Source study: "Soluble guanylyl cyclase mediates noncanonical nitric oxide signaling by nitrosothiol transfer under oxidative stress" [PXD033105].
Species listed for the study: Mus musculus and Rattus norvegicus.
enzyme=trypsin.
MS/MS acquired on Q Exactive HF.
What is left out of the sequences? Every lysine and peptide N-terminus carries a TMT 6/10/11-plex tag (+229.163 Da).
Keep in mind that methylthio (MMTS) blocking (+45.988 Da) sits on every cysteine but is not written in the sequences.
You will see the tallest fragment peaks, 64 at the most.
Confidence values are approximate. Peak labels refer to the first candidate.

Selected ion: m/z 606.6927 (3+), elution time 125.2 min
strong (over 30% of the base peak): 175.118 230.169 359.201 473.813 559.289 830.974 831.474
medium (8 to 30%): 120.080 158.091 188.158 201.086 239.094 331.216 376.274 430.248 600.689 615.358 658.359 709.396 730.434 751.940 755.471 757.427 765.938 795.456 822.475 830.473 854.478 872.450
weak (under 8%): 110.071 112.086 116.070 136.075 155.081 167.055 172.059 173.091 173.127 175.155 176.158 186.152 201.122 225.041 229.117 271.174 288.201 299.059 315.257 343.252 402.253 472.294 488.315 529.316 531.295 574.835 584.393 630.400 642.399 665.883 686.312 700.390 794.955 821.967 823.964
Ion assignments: 175.118 y1 +R, 288.201 y2 +I, 488.315 y4 +SL, 473.813 y6(2+) +KT, 630.400 y9(2+) +VVD, 730.434 y11(2+) +AE, 430.248 b2 +EA, 559.289 b3 +E, 658.359 b4 +V, 757.427 b5 +V, 872.450 b6 +D, 615.358 b7(2+) +K, 665.883 b8(2+) +T, 709.396 b9(2+) +S, 765.938 b10(2+) +L, 822.475 b11(2+) +I, 158.091 y1-NH3, 271.174 y2-NH3, 700.390 b9-H2O(2+), 331.216 a1, 402.253 a2, 531.295 a3, 600.689 p-H2O(3+), 173.091 internal AE-CO, 173.127 internal SL-CO, 201.086 internal AE, 201.122 internal SL, 229.117 internal EV, 112.086 imm(R-NH3), 230.169 intact tag
Peptide matches:
#1 EAEVVDKTSLIR | high, 99%
Formula: C74[13C]8H142N18[15N]2O25
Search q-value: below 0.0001
Protein match: Receptor-interacting serine/threonine-protein kinase 3 (Ripk3, Q9Z2P5)
Location: 221-232
Precursor neutral mass: 1817.056 Da
Residues whose order the peaks leave open: none